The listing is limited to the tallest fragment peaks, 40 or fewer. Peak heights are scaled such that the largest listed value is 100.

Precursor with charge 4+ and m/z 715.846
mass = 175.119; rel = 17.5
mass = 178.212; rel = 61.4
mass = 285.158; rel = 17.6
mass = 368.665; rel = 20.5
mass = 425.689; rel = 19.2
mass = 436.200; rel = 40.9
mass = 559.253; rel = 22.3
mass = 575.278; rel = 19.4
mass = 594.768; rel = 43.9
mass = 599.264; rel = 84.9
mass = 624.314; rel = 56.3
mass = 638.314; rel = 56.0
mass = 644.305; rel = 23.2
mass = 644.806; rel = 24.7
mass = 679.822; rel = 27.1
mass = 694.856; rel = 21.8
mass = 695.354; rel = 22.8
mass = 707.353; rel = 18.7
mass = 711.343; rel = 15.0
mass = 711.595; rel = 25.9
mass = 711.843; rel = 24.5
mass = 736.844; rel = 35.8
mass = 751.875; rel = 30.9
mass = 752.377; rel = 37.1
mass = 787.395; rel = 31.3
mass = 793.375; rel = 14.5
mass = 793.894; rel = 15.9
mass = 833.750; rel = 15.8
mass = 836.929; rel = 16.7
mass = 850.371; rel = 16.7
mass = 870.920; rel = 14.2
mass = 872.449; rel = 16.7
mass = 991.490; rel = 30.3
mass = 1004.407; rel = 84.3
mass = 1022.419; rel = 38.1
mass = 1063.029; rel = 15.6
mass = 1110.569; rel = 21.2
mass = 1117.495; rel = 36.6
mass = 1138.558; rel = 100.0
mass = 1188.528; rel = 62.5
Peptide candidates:
1) SSTSPDRIFFHLNAVALGD[-18.0106]GGHYTC[+57.0215]R 0.85
Elemental formula: C125H186N38O38S; Intensity explained: 80%; Cleavages seen: 14 of 25; Protein: Alpha-1-B glycoprotein (A1BG, F7FJQ0); Protein's organism: Macaca mulatta; Measured neutral mass: 2859.355 Da
Peak labels: 175.119 y1; 436.200 y3; 599.264 y4; 368.665 y5(2+); 850.371 y7; 425.689 y7(2+); 1004.407 y9; 1117.495 y10; 559.253 y10(2+); 1188.528 y11; 594.768 y11(2+); 644.305 y12(2+); 679.822 y13(2+); 736.844 y14(2+); 991.490 b9; 1138.558 b10; 638.314 b11(2+); 694.856 b12(2+); 751.875 b13(2+); 787.395 b14(2+); 836.929 b15(2+); 872.449 b16(2+); 1063.029 b21(2+); 1110.569 a10; 711.343 prec-H2O(4+); 711.595 prec-NH3(4+); 285.158 internal NAV; 644.806 y12(2+)+i; 695.354 b12(2+)+i; 711.843 prec-NH3(4+)+i; 752.377 b13(2+)+i

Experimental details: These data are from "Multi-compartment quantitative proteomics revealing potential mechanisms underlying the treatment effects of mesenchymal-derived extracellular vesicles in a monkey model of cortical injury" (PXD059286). Species sampled: Macaca mulatta. Sample conditions: material: depleted plasma; health: cortical injury of primary motor cortex; time: 14 days after injury (before second infusion). The sample was digested using trypsin. Peptides were fragmented with HCD and the spectra were recorded on Orbitrap Fusion Lumos.